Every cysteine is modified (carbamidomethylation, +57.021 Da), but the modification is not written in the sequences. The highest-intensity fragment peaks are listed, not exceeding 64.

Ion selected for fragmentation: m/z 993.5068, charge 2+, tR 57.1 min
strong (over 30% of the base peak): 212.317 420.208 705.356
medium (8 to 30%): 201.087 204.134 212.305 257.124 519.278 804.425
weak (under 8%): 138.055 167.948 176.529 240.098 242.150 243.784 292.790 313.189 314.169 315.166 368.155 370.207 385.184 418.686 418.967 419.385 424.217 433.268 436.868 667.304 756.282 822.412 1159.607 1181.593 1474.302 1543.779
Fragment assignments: b2 = 201.09, y2 = 204.13, int. IQ = 242.15, int. QQ = 257.12, int. AIQ = 313.19, b3 = 314.17, y3-H2O = 315.17, int. IQQ = 370.21, int. QQQ = 385.18, y4 = 420.21, b4-H2O = 424.22, y5 = 519.28, y6 = 705.36, y7 = 804.43, y10 = 1159.61, b10 = 1181.59, y13 = 1543.78
Assignment: EAIQQQQNQLVWVSEGK isolated at M+1
Reliability: highly likely
Modifications: none
Protein's organism: Homo sapiens
Neutral mass: 1984.999 Da (M+1 peak)
Order not fixed by the main ion series: E1-A2, N8-L10, S14-E15, G16-K17

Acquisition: Sampled organism(s): Homo sapiens. Conditioned medium fractionated with 30 kDa and 3 kDa spin filters; cell lysate short SDS-PAGE and in-gel digestion; nanoUPLC C18 reversed phase coupled to a Q Exactive Plus, positive mode, top-12 HCD, label-free. Experimental condition: strain: primary adipose-derived stem cells; medium: StemPro E8 serum- and albumin-free medium; time: 24 h preconditioning; method: nanoUPLC C18 reversed phase, Q Exactive Plus, positive mode, label-free. Proteolysis was carried out with trypsin. MS2 fragmentation method: HCD.